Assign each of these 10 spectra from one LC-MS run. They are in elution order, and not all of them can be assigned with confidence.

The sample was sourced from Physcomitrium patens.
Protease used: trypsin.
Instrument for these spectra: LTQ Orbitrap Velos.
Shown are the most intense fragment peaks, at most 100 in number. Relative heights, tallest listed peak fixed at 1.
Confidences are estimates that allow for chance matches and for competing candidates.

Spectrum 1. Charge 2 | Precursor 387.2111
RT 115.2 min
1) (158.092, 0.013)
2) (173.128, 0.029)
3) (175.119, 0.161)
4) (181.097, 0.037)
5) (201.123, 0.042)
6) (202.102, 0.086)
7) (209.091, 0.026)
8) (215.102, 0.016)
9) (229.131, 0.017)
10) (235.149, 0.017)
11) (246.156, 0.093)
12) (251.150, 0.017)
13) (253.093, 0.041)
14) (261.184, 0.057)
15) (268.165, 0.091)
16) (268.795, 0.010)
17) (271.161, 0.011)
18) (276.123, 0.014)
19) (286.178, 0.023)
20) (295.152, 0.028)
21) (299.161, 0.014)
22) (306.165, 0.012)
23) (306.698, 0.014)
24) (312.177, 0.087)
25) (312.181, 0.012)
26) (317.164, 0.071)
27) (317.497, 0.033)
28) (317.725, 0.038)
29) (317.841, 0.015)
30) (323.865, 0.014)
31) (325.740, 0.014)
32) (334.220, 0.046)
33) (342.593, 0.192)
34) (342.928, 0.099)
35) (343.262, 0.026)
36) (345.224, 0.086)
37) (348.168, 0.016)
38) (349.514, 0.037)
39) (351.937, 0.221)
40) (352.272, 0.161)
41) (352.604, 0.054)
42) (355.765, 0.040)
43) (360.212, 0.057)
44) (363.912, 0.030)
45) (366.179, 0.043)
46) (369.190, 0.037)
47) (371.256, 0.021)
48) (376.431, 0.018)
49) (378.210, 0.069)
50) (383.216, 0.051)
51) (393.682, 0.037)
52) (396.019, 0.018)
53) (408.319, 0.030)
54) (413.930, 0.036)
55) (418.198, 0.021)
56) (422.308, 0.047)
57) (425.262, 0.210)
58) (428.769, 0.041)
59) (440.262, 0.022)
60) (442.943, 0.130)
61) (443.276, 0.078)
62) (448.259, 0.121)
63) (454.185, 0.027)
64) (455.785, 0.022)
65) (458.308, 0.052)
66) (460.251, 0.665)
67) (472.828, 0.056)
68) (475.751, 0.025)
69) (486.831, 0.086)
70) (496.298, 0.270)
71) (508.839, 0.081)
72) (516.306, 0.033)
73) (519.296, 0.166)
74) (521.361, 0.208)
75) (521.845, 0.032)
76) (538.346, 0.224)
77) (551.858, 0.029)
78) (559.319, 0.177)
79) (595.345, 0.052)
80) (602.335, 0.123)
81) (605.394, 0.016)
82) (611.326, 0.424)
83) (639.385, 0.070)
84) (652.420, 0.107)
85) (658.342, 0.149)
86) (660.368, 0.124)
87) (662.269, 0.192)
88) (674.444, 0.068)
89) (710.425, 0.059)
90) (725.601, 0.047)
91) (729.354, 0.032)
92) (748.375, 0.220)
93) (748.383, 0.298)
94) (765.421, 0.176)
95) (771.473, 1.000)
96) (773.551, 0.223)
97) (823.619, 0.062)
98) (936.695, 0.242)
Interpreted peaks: y1 at 175.119, y2 at 246.156, y3 at 345.224, y4 at 460.251, y5 at 559.319, y6 at 660.368, b2 at 215.102, y1-NH3 at 158.092, y2-NH3 at 229.131, y5-H2O++ at 271.161, a3 at 286.178, parent-H2O++ at 378.210
Likeliest peptide: [+42.0106]-ATVDVAR
Conf.: 0.95
Mods: acetylation on the N-terminus
Matched intensity: 16%
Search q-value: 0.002

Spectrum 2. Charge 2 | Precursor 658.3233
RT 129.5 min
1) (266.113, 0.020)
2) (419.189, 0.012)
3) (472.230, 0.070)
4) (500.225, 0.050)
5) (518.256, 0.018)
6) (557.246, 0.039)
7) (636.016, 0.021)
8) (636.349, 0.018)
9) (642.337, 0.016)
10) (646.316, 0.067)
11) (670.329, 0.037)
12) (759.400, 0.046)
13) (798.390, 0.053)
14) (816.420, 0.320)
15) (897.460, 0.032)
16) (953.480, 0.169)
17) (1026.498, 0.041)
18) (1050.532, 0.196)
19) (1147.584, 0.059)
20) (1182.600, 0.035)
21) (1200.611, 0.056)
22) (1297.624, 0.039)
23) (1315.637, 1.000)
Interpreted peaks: y4 at 518.256, y5 at 646.316, y6 at 759.400, b4 at 557.246, b5 at 670.329, b6 at 798.390, b8 at 1026.498, a5 at 642.337, parent at 1315.637
Likeliest peptide: QQWNLQLDDR
Conf.: 0.90
Mods: none
Matched intensity: 55%
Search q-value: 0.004

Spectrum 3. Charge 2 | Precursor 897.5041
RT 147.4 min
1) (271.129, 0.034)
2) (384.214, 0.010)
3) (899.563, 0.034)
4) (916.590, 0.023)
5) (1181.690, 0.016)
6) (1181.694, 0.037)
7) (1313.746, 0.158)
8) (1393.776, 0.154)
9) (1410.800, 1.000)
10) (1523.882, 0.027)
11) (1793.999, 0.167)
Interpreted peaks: -
Likeliest peptide: no confident match

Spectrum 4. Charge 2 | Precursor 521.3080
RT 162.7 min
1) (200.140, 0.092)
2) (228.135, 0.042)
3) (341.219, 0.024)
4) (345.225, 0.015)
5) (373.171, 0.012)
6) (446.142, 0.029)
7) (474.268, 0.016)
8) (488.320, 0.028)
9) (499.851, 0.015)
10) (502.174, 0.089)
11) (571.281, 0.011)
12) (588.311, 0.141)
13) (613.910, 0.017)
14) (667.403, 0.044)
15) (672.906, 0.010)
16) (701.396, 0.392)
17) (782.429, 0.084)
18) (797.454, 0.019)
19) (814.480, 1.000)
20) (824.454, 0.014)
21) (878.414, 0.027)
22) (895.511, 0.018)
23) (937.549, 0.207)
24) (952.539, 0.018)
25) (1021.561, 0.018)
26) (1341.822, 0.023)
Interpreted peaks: y3 at 345.225, y4 at 474.268, y5 at 588.311, y6 at 701.396, y7 at 814.480, b2 at 228.135, b3 at 341.219, y5-NH3 at 571.281, y7-NH3 at 797.454, a2 at 200.140
Likeliest peptide: NILLNEGIR
Conf.: 0.90
Mods: none
Matched intensity: 73%
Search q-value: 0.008

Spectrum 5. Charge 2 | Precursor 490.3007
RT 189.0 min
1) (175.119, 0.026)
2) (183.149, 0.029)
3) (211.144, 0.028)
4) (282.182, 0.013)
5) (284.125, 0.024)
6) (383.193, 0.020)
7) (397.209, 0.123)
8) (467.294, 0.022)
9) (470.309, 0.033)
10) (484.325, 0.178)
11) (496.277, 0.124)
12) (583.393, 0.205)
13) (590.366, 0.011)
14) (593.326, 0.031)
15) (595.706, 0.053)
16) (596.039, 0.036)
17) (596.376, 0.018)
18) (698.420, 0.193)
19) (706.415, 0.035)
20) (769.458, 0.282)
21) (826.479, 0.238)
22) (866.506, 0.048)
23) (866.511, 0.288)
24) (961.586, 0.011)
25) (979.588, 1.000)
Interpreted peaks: y1 at 175.119, y4 at 484.325, y5 at 583.393, b4 at 397.209, b5 at 496.277, b6 at 593.326, y4-NH3 at 467.294, parent at 979.588
Likeliest peptide: [-17.0265]-QLATVPVLR
Conf.: 0.65

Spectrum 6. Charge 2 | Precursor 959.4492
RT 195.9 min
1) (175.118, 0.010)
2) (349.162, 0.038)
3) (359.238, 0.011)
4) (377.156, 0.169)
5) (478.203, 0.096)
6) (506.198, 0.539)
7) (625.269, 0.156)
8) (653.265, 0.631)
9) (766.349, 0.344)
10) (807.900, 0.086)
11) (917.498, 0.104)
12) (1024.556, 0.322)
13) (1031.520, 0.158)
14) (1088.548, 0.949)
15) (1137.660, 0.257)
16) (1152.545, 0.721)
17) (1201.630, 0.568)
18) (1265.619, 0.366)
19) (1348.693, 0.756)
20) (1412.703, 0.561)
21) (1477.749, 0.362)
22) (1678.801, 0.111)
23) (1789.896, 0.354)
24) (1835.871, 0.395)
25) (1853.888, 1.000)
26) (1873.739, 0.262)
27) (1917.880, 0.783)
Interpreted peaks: y1 at 175.118, y3 at 359.238, y10 at 1152.545, y11 at 1265.619, y12 at 1412.703, y14 at 1678.801, b3 at 377.156, b4 at 506.198, b5 at 653.265, b6 at 766.349, y9-CH4SO at 1031.520, y10-CH4SO at 1088.548, y11-CH4SO at 1201.630, y12-CH4SO at 1348.693, y13-CH4SO at 1477.749, a3 at 349.162, a4 at 478.203, a5 at 625.269, parent at 1917.880
Likeliest peptide: [-17.0265]-QQHEFLGNSLQM[+15.9949]M[+15.9949]ALR
Conf.: 0.90
Mods: cyclisation to pyroglutamate on the N-terminus, oxidation on M12 and oxidation on M13
Matched intensity: 72%
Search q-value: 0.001

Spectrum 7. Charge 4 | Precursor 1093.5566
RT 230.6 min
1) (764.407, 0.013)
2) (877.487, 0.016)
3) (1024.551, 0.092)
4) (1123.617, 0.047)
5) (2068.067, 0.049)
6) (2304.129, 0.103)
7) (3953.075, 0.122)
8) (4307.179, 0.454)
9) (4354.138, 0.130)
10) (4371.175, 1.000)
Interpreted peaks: y7 at 764.407, y8 at 877.487, y9 at 1024.551, y10 at 1123.617, y18 at 2068.067, y34 at 3953.075, b19 at 2304.129, parent at 4371.175
Likeliest peptide: [+42.0106]-M[+15.9949]NDPNRPLREPLIQNQVTEPPTQQQQHVFIFANGVTR
Conf.: 0.60

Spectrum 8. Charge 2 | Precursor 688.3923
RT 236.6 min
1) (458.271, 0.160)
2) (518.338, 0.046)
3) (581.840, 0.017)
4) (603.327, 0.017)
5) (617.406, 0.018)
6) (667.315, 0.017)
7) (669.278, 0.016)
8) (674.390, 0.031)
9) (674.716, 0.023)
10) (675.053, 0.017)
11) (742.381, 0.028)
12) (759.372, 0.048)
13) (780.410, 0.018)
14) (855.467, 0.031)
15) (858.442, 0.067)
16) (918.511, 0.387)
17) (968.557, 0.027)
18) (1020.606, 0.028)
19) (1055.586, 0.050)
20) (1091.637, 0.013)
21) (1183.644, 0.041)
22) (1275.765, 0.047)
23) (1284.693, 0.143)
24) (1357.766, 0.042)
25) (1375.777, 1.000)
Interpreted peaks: -
Likeliest peptide: no confident match

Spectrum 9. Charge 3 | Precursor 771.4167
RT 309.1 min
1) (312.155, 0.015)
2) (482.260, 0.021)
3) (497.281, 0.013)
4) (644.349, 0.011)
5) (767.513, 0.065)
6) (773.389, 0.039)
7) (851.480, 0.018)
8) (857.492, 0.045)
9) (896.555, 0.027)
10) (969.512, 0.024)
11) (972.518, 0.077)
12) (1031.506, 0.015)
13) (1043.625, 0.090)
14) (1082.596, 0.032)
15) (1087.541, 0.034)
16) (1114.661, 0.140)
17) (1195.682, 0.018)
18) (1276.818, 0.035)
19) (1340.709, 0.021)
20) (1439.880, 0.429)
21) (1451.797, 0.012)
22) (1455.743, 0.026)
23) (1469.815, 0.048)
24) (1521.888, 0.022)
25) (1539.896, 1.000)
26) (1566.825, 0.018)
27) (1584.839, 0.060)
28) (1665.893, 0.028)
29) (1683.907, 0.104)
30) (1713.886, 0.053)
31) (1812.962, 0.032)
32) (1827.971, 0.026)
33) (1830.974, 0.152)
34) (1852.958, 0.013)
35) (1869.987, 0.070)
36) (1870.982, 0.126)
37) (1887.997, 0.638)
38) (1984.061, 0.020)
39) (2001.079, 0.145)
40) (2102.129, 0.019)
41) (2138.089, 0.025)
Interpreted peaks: -
Likeliest peptide: not identified

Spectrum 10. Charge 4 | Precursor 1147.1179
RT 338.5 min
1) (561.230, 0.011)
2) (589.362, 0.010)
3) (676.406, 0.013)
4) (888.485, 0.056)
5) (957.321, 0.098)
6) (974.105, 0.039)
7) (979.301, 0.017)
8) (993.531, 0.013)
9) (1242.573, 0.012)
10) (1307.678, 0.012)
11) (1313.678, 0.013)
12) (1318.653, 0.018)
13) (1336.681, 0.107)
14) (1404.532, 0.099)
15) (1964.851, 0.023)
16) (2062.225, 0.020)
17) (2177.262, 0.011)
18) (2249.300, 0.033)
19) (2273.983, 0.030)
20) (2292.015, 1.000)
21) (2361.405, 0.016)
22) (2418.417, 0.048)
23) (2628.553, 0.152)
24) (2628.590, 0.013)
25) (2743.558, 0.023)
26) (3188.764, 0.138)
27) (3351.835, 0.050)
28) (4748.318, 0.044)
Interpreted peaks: -
Likeliest peptide: no peptide assigned